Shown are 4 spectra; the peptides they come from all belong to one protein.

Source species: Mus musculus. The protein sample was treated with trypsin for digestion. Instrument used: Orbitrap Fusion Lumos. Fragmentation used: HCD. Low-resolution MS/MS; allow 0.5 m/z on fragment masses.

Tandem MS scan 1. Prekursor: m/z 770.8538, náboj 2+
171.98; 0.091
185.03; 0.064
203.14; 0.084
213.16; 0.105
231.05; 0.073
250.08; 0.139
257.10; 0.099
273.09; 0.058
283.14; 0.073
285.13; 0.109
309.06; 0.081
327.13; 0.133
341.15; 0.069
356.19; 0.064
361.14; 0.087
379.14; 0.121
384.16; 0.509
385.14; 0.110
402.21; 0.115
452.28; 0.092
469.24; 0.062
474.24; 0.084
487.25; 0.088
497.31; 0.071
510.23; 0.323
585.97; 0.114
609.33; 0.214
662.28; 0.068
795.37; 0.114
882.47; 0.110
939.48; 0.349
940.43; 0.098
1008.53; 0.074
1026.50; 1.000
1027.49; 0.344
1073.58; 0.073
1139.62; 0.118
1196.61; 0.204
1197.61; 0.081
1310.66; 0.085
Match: ETNGLSGSSVVMECK
Confidence: secure, 99%
What each peak is:
250.08,y2
379.14,y3
510.23,y4
609.33,y5
795.37,y7
882.47,y8
939.48,y9
1026.50,y10
1139.62,y11
1196.61,y12
1310.66,y13
231.05,b2
402.21,b4
361.14,y3-H2O
1008.53,y10-H2O
213.16,b2-H2O
327.13,b3-H2O
384.16,b4-H2O
497.31,b5-H2O
203.14,a2
487.25,a5
940.43,y9 iso1
1027.49,y10 iso1
1197.61,y12 iso1

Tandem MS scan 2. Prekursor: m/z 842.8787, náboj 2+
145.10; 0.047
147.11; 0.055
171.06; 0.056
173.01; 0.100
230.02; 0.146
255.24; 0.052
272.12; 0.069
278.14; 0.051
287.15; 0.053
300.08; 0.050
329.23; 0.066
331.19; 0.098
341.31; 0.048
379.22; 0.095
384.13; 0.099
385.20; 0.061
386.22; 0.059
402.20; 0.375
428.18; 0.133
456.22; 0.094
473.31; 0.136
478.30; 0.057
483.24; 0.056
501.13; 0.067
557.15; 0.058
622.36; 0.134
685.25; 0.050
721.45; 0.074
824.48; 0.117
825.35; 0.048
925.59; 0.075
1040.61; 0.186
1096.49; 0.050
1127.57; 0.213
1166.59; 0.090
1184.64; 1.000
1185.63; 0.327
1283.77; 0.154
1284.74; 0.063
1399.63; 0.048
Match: ATNDVGSDTCVGSVTMK
Confidence: secure, 99%
What each peak is:
147.11,y1
278.14,y2
379.22,y3
478.30,y4
622.36,y6
721.45,y7
824.48,y8
925.59,y9
1040.61,y10
1127.57,y11
1184.64,y12
1283.77,y13
173.01,b2
287.15,b3
402.20,b4
1166.59,y12-H2O
384.13,b4-H2O
483.24,b5-H2O
145.10,a2
473.31,a5
825.35,y8 iso1
1185.63,y12 iso1
1284.74,y13 iso1

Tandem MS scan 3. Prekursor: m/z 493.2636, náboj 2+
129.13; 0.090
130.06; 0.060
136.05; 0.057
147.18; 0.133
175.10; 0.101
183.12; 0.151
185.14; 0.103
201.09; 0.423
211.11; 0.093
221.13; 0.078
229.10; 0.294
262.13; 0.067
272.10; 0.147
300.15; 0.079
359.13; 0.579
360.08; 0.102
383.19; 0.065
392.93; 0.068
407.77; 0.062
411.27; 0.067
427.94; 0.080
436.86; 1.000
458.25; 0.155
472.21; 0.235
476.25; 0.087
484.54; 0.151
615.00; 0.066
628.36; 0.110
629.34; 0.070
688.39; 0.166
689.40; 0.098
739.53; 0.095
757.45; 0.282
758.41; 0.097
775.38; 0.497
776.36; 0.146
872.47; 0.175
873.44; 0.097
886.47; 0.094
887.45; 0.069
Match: VEEGIVPDK
Confidence: secure, 99%
What each peak is:
147.18,y1
262.13,y2
359.13,y3
458.25,y4
628.36,y6
757.45,y7
886.47,y8
229.10,b2
129.13,y1-H2O
211.11,b2-H2O
201.09,a2
484.54,parent-H2O 2+
360.08,y3 iso1
758.41,y7 iso1
887.45,y8 iso1

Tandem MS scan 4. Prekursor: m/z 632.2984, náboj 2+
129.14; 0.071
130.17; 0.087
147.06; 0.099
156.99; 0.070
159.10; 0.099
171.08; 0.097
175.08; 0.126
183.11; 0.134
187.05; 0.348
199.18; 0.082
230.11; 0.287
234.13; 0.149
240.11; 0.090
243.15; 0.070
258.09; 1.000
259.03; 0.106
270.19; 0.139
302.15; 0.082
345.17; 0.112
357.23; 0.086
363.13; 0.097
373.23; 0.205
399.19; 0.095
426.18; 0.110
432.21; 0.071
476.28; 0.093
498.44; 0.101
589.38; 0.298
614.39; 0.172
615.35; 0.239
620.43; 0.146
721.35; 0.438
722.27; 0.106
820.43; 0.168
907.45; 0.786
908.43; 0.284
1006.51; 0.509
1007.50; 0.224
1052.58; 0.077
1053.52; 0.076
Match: AWVSVTNNCNR
Confidence: secure, 99%
What each peak is:
175.08,y1
620.43,y5
721.35,y6
820.43,y7
907.45,y8
1006.51,y9
258.09,b2
357.23,b3
240.11,b2-H2O
426.18,b4-H2O
230.11,a2
159.10,imm. W
722.27,y6 iso1
908.43,y8 iso1
1007.50,y9 iso1

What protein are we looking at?
Titin (Ttn, A2ASS6).